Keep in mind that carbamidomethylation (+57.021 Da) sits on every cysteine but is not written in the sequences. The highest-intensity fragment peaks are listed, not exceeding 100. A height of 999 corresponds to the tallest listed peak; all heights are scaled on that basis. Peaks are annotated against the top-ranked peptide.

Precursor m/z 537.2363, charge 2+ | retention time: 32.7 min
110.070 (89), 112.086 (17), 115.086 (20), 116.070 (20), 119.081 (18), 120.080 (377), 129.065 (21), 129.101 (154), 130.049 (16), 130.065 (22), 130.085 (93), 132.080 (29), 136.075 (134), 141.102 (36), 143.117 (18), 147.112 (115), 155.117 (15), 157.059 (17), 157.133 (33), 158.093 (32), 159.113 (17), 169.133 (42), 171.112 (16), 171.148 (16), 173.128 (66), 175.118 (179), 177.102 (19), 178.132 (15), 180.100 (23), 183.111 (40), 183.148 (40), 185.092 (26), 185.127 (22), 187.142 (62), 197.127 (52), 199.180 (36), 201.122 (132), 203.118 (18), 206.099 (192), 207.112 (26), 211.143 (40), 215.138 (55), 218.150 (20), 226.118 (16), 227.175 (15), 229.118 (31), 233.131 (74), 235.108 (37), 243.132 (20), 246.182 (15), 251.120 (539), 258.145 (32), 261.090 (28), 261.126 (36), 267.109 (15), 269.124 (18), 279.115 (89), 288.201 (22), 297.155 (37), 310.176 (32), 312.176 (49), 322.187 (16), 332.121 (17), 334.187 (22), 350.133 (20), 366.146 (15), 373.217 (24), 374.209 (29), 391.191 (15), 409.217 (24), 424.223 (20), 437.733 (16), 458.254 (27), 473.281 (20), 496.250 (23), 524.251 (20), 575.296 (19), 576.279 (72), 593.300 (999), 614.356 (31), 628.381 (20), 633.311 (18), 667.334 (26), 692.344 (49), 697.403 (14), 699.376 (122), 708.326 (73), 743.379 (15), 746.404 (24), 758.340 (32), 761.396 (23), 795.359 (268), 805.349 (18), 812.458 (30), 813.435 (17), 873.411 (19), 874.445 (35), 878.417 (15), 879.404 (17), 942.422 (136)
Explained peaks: 175.118 = y1, 322.187 = y2, 409.217 = y3, 496.250 = y4, 593.300 = y5, 297.155 = y5²⁺, 708.326 = y6, 795.359 = y7, 942.422 = y8, 279.115 = b2, 366.146 = b3, 158.093 = y1-NH3, 575.296 = y5-H2O, 576.279 = y5-NH3, 251.120 = a2, 185.092 = internal-PS, 207.112 = internal-FS-CO, 235.108 = internal-FS, 332.121 = internal-FSD-H2O, 350.133 = internal-FSD, 112.086 = imm R-NH3, 120.080 = imm F
Candidates:
  MFSDPSSFR, probability 99%
Molecular formula: C47H68N12O15S; Calculated mass: 1072.4648 Da; Error: -6.3 ppm; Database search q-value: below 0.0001; Organism: Homo sapiens; Residues the ladder does not order: none

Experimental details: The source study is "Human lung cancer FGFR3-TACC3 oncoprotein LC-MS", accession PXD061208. organism=Homo sapiens. RIPA lysis, anti-FLAG M2 bead immunoprecipitation, FASP trypsin digestion; nanoLC (C18, 60 min gradient) on Orbitrap Exploris 480 with FAIMS (-40/-60 V), DDA HCD, label-free. The sample: strain: A549; material: cell lysate immunoprecipitate; extract: anti-FLAG immunoprecipitation. Proteins were subjected to digestion with trypsin. MS/MS on Orbitrap Exploris 480, fragmentation by HCD.